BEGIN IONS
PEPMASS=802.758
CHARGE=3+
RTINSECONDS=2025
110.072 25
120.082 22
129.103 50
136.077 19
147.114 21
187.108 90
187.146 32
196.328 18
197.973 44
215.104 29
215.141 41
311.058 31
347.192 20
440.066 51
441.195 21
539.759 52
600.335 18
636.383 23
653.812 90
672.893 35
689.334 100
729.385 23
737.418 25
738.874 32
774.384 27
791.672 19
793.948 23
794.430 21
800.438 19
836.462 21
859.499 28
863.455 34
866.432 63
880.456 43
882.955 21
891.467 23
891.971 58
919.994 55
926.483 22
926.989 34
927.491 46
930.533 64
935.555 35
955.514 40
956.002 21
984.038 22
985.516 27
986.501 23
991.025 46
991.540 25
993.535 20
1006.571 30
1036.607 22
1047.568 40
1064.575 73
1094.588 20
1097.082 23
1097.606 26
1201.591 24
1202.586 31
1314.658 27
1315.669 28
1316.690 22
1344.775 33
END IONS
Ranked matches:
* TAVRWDHPDLDAVAAASVLAEAK, 0.90
PTMs: none | Formula: C106H168N30O34 | Calculated mass: 2405.2339 Da | Share of listed intensity explained: 28% | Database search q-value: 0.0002 | Protein match: LUD domain-containing protein (C3Y92_12610, A0A4P6HLK6) | Neutral mass: 2405.252 Da | Residues whose order the peaks leave open: T1-D6, P8-D9, L10-D11, A15-A20, E21-A22
Labelled peaks:
m/z 147.114: y1
m/z 347.192: y3
m/z 859.499: y9
m/z 930.533: y10
m/z 729.385: b6
m/z 866.432: b7
m/z 539.759: b9++
m/z 653.812: b11++
m/z 689.334: b12++
m/z 738.874: b13++
m/z 774.384: b14++
m/z 129.103: y1-H2O
m/z 986.501: b19-NH3++
m/z 110.072: Imm-H

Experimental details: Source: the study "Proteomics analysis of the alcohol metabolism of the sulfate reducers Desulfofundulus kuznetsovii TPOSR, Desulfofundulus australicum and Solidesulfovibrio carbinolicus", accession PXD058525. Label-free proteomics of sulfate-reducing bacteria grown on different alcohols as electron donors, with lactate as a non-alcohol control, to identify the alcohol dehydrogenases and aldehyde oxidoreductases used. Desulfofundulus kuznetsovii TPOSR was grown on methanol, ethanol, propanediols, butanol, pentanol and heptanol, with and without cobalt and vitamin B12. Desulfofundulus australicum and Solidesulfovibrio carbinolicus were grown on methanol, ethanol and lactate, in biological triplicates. Conditions of this sample: material: cells; genotype: wild type; treatment: electron donor: ethanol; dose: 20 mM; medium: sulfate basal medium with cobalt and vitamin B12; time: mid-exponential phase. Digested with trypsin. Instrument and fragmentation method: Orbitrap Exploris 480, HCD.